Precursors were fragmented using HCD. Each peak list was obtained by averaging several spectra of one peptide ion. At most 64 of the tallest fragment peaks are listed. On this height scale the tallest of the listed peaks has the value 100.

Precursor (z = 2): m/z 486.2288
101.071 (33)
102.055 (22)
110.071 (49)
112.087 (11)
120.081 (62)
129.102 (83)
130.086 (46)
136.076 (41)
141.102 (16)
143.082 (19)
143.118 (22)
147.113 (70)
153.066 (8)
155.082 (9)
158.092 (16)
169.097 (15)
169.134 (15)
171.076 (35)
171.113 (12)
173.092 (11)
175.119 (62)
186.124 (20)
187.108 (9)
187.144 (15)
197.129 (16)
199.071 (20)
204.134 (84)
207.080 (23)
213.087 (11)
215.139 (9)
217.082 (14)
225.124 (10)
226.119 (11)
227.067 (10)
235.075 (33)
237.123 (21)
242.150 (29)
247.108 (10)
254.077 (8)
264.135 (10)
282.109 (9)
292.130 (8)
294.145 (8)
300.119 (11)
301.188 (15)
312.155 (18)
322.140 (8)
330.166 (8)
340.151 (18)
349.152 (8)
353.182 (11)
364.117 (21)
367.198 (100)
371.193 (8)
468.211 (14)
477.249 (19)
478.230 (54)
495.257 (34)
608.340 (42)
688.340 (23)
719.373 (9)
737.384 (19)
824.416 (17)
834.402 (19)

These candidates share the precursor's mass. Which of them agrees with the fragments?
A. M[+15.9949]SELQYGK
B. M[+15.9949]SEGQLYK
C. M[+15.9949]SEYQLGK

A
A count of matched b and y ions gives 9 for A, 6 for B and 7 for C.

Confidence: almost certain, 99%
Annotation: 101.071 -> imm Q, 102.055 -> imm E, 129.102 -> y1-H2O+, 130.086 -> y1-NH3+, 136.076 -> imm Y, 147.113 -> y1+, 171.076 -> b2-CH4SO+, 186.124 -> y2-H2O+, 187.108 -> y2-NH3+, 204.134 -> y2+, 207.080 -> a2+, 235.075 -> b2+, 300.119 -> b3-CH4SO+, 312.155 -> internal-SEL-H2O, 330.166 -> internal-SEL, 349.152 -> internal-QYG, 353.182 -> internal-ELQ-H2O, 364.117 -> b3+, 367.198 -> y3+, 371.193 -> internal-ELQ, 477.249 -> y4-H2O+, 478.230 -> y4-NH3+, 495.257 -> y4+, 608.340 -> y5+, 719.373 -> y6-H2O+, 737.384 -> y6+, 824.416 -> y7+